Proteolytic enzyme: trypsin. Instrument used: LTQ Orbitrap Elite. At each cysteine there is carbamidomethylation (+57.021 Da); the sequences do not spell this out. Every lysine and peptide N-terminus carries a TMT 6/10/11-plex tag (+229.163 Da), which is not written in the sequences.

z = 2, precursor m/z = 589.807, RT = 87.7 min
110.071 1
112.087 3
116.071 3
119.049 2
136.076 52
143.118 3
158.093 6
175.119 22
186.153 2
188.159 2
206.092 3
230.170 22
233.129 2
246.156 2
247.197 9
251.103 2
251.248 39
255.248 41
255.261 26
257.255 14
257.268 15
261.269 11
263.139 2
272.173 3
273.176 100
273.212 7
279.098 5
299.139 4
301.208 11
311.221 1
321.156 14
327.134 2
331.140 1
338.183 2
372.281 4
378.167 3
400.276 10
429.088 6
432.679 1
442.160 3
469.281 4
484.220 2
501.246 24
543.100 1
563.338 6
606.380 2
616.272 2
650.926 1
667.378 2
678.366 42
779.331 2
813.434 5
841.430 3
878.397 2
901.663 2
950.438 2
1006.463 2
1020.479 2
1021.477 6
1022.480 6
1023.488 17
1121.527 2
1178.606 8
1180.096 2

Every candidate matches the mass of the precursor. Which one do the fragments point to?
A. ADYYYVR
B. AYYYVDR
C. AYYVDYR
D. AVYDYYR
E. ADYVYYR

The answer is AVYDYYR, option D. Matching the b and y ions to the spectrum gives 3 for A, 3 for B, 5 for C, 11 for D and 7 for E.

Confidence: 99%
Ions assigned: 175.119: y1; 338.183: y2; 501.246: y3; 616.272: y4; 779.331: y5; 878.397: y6; 301.208: b1; 400.276: b2; 563.338: b3; 678.366: b4; 841.430: b5; 158.093: y1-NH3; 321.156: y2-NH3; 484.220: y3-NH3; 273.212: a1; 372.281: a2; 813.434: a5; 1178.606: precursor; 378.167: internal VYD; 442.160: internal YDY; 112.087: immonium R-NH3; 136.076: immonium Y; 230.170: intact tag